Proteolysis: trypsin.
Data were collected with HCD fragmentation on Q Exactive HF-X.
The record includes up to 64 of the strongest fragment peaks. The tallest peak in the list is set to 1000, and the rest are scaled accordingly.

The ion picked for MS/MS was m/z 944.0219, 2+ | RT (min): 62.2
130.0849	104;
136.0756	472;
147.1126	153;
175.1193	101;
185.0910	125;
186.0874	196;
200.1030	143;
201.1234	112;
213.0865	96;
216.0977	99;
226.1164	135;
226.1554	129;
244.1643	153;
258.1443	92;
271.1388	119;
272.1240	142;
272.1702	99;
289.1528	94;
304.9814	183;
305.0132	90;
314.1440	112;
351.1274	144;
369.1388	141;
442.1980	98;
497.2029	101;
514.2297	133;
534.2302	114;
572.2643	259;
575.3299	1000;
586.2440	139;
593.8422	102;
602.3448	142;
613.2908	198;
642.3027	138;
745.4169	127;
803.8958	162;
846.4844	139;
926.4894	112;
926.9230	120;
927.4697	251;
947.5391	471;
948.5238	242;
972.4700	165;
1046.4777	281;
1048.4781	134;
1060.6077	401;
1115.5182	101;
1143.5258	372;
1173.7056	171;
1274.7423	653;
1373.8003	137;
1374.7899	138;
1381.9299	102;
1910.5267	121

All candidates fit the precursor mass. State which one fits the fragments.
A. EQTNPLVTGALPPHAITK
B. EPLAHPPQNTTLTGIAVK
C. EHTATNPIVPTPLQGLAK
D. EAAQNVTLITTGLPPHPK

Answer: D

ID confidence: near certain
Identified fragments: 130.0849 -> y1-NH3; 147.1126 -> y1; 226.1554 -> y2-H2O; 244.1643 -> y2; 271.1388 -> int AAQ; 272.1240 -> b3; 314.1440 -> int AQN; 497.2029 -> b5-NH3; 514.2297 -> b5; 575.3299 -> y5; 613.2908 -> b6; 846.4844 -> y8; 947.5391 -> y9; 1060.6077 -> y10; 1173.7056 -> y11; 1274.7423 -> y12; 1373.8003 -> y13